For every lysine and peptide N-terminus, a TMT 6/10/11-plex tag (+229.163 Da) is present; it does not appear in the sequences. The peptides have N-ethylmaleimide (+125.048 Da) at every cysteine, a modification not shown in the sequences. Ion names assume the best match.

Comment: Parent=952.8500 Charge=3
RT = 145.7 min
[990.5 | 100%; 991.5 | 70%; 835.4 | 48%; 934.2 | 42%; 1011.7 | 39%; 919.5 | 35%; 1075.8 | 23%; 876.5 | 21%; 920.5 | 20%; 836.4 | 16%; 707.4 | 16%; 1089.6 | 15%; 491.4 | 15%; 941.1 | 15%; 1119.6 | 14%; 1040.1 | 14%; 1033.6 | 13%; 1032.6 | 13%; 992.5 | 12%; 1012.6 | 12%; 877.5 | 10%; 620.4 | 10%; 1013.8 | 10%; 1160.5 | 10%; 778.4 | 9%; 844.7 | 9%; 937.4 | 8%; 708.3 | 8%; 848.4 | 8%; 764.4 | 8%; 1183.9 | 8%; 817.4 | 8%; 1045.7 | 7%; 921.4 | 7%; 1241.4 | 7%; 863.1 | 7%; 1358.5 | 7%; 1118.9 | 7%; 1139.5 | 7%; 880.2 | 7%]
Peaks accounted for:
491.4: y2
620.4: y3
707.4: y4
778.4: y5
835.4: y6
934.2: y15^2
1139.5: y19^2
876.5: b6
990.5: b7
863.1: b13^2
919.5: b14^2
1011.7: b16^2
1040.1: b17^2
1075.8: b18^2
1183.9: b20^2
1241.4: b21^2
817.4: y6-H2O
848.4: a6
708.3: y4 13C
836.4: y6 13C
877.5: b6 13C
991.5: b7 13C
Rank 1: N[+0.9840]FSAIINPPQACILAIGASEDK, fair, 70% or NFSAIIN[+0.9840]PPQACILAIGASEDK, speculative, 20% or none of these, speculative, 10%
From protein: Dihydrolipoyllysine-residue acetyltransferase component of pyruvate dehydrogenase complex, mitochondrial (Dlat, Q8BMF4); Location: 570-591; Protein's organism: Mus musculus; Measured neutral mass: 2855.528 Da

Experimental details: Origin (species): Mus musculus. Proteins were subjected to digestion with trypsin. Fragmentation by CID; spectra measured on LTQ Orbitrap Velos. Fragment m/z values are accurate only to about 0.5.